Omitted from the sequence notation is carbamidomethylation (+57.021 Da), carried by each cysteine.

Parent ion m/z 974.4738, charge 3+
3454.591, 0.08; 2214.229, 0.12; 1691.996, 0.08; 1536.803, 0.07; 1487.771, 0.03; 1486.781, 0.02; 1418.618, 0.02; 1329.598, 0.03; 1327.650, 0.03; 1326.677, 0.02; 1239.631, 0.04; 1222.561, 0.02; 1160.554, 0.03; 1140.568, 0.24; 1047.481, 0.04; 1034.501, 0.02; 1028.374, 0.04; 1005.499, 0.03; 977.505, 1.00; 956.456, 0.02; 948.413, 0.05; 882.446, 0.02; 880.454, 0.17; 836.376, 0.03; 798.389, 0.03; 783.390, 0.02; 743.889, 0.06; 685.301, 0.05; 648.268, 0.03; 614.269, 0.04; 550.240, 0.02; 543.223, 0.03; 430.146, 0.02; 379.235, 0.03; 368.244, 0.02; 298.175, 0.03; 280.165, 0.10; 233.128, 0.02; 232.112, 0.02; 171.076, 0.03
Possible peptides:
- GPPPSINNGDTTSFPLSVYPPGSTVTYR | very likely
Mods: none; Formula: C131H197N33O43; Monoisotopic mass: 2920.4243 Da; Backbone bonds with an ion: 7 of 27; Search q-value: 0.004; Protein match: Complement factor H-related protein 5 (CFHR5, Q9BXR6); Location: 450-477; Species: Homo sapiens; Precursor neutral mass: 2920.400 Da; Termini: one end was not made by the enzyme; Stretches of unproven order: G1-F14, P15-L16, G22-R28
Marked peaks: 783.390 -> y7, 880.454 -> y8, 977.505 -> y9, 1140.568 -> y10, 1239.631 -> y11, 1326.677 -> y12, 1536.803 -> y14, 280.165 -> int PSI-H2O, 298.175 -> int PSI

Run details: Sample species: Homo sapiens. Experimental condition: material: kidney glomeruli (laser-microdissected, FFPE biopsy); clinical group: membranous nephropathy. Digestion: trypsin. The instrument used was Q Exactive.